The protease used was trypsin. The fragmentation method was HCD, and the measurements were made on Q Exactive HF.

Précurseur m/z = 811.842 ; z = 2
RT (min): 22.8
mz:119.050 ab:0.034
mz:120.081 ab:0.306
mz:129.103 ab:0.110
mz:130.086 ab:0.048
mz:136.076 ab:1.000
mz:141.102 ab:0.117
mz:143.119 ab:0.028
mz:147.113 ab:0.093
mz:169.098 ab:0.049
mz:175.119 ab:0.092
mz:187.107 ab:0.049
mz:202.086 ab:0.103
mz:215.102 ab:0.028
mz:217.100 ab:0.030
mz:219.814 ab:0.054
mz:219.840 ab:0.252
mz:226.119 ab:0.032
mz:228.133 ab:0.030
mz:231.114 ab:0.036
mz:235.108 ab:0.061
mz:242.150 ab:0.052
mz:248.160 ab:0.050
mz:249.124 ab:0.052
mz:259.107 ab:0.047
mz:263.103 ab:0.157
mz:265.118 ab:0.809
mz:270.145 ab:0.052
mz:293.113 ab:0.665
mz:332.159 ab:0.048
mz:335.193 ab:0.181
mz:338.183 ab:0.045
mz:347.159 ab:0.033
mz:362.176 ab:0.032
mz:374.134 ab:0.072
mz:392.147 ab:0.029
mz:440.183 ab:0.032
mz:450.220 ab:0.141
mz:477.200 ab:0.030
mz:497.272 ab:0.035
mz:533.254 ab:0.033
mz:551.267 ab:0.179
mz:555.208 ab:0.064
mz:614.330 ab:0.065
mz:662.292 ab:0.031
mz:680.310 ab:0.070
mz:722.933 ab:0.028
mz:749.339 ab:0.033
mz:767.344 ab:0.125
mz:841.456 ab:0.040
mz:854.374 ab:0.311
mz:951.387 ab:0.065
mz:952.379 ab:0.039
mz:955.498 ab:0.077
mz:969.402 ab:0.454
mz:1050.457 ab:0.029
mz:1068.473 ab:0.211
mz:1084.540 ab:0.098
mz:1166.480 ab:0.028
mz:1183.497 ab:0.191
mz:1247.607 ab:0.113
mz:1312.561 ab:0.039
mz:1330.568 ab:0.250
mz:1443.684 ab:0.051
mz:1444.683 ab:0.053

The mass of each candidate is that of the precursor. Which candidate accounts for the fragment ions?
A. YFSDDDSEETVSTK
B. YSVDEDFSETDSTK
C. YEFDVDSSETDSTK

Answer: C
Match counts for b and y ions: 4 for A, 7 for B and 15 for C.

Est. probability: 0.99
Marked peaks:
136.076,Y immonium
265.118,a2
293.113,b2
969.402,y9
854.374,y8
120.081,F immonium
1330.568,y12
1068.473,y10
1183.497,y11
335.193,y3
551.267,y5
263.103,FD internal
450.220,y4
767.344,y7
129.103,y1-H2O
147.113,y1
374.134,EFD-H2O internal
680.310,y6
951.387,y9-H2O
555.208,b4
235.108,FD-CO internal
248.160,y2
187.107,DV-CO internal
130.086,y1-NH3
1312.561,y12-H2O
952.379,y9-NH3
533.254,y5-H2O
440.183,b3
477.200,FDVD internal
1050.457,y10-H2O
392.147,EFD internal
1166.480,y11-NH3
215.102,DV internal